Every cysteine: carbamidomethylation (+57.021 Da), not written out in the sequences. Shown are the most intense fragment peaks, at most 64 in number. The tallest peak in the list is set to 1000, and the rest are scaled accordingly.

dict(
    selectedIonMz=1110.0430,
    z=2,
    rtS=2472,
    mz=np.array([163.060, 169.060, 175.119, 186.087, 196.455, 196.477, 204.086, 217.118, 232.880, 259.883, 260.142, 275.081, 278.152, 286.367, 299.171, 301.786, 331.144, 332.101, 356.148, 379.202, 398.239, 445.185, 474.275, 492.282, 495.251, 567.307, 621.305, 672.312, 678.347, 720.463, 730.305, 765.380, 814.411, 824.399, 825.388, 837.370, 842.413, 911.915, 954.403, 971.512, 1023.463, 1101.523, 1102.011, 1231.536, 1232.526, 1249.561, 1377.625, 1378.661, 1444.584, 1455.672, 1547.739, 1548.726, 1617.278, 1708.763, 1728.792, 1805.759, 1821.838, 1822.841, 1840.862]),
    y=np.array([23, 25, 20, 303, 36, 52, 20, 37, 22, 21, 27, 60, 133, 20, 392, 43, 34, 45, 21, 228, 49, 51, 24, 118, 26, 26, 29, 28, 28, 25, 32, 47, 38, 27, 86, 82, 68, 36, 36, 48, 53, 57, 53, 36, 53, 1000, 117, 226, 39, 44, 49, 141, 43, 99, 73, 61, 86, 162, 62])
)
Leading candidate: GQLVNCGLKPEEESGELTMK
Posterior probability: 0.99
Alternatives: none in contention
Modifications: only the fixed ones
Calculated monoisotopic mass: 2218.0610 Da
Share of listed intensity explained: 67%
Backbone bonds with an ion: 12 of 19
Precursor neutral mass: 2218.071 Da
Residues the ladder does not order: G1-Q2, N5-C6, G7-L8, P10-E11, G15-E16, M19-K20
Fragment annotation: 1249.561 = y11; 299.171 = b3; 186.087 = b2; 379.202 = y3; 1822.841 = y16 isotope; 278.152 = y2; 492.282 = y4; 1821.838 = y16; 825.388 = b8-NH3; 842.413 = b8; 1840.862 = b17; 275.081 = int NC; 1101.523 = precursor-NH3 2+; 1232.526 = y11-NH3; 1023.463 = y9; 445.185 = int NCGL; 398.239 = b4; 765.380 = y7; 332.101 = int NCG; 331.144 = int CGL; 672.312 = b6; 678.347 = y6; 824.399 = b8-H2O; 260.142 = y2-H2O; 495.251 = b5-NH3; 169.060 = b2-NH3; 474.275 = y4-H2O

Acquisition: The analysed material came from Sordaria macrospora. Sample conditions: strain: R19027 (wild type); genotype: wild type; genome: PRJNA391581; material: mycelium; time: 7 days; medium: BMM liquid medium; method: trypsin digestion, pH 8. Digestion was done with trypsin.